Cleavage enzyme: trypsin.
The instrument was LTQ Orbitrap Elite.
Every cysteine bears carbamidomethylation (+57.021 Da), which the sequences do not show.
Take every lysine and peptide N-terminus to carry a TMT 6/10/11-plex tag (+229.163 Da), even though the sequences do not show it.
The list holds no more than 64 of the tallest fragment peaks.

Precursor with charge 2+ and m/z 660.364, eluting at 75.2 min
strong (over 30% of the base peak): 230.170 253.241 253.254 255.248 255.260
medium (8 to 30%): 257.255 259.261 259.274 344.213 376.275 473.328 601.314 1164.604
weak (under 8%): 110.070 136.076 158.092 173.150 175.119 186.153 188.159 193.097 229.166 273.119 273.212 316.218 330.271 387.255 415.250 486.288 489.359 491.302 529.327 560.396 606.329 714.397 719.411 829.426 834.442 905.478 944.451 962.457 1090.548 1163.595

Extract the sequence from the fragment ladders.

Given a precursor m/z of 660.364 and a charge of 2+, the neutral mass equals 1318.713 Da.

y-ion ladder, read starting at the C-terminus, from H2O plus a proton (19.018):
y1 376.275: +357.257 = K(+229.16)
y2 491.302: +115.027 = a gap consistent with D
y3 606.329: +115.027 = D
y4 719.411: +113.082 = L/I
y5 834.442: +115.031 = D
y6 905.478: +71.036 = A
Whole peptide (MH+) minus the last y ion: 414.24 = a mass that would fit A + N, or G + Q, after taking off the terminal +229.16

b series, read from the N-terminus, starting from a proton (1.007):
b2 415.250: +414.243 = a mass that would fit A + N, or G + Q, after taking off the terminal +229.16
b3 486.288: +71.038 = A
b4 601.314: +115.026 = D
b5 714.397: +113.083 = L/I
b6 829.426: +115.029 = D
b7 944.451: +115.025 = a gap consistent with D
Gap between the last b ion and the whole peptide (MH+, less water): 357.26 = K(+229.16)

Partial sequence: (414.243 Da)ADLD(115.025 Da)K. Mass does not tell L from I, so L stands for either.

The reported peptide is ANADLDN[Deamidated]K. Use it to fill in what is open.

[TMT6plex]-AN weighs 414.243, for the gap of 414.243.
N[Deamidated] weighs 115.027, for the gap of 115.025.
Its calculated mass is 1318.713 Da, and the precursor gives 1318.713.

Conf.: 98%
Annotation: 376.275: y1 | 491.302: y2 | 606.329: y3 | 719.411: y4 | 834.442: y5 | 905.478: y6 | 415.250: b2 | 486.288: b3 | 601.314: b4 | 714.397: b5 | 829.426: b6 | 944.451: b7 | 273.212: a1 | 387.255: a2 | 230.170: cleaved tag